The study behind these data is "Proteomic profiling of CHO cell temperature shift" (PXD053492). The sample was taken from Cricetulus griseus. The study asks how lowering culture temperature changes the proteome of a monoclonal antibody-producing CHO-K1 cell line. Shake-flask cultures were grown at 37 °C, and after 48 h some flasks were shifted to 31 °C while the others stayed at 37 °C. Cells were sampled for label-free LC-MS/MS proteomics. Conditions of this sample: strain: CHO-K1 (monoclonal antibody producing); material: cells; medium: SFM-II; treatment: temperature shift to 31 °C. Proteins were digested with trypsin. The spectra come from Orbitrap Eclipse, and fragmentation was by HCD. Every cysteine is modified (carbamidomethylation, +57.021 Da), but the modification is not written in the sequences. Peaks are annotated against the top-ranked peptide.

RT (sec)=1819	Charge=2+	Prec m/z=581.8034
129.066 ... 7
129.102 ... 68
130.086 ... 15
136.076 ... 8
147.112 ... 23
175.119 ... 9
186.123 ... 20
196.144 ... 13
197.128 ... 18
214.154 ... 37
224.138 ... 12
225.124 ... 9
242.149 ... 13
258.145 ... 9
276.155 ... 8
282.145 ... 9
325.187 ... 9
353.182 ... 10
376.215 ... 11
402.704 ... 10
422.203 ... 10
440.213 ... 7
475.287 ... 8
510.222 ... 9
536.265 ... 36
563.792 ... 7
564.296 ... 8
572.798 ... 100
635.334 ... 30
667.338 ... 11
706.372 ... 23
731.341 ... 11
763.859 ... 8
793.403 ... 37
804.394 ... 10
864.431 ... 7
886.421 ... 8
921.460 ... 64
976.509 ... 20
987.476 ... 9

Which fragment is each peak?
147.112 [y1 +K]; 536.265 [y6]; 635.334 [y7 +V]; 706.372 [y8 +A]; 793.403 [y9 +S]; 864.431 [y10 +A]; 921.460 [y11 +G]; 242.149 [b2 +QL]; 129.102 [y1-H2O]; 130.086 [y1-NH3]; 224.138 [b2-H2O]; 225.124 [b2-NH3]; 282.145 [b3-NH3]; 353.182 [b4-NH3]; 440.213 [b5-NH3]; 667.338 [b8-NH3]; 214.154 [a2]; 572.798 [p-H2O^2+]; 129.066 [int(GA)]; 258.145 [int(SAV)]

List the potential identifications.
{"QLGASAVGSSSAK": "99%"}

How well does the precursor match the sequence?
By calculation the m/z is 581.8068, which means an error of -5.8 ppm.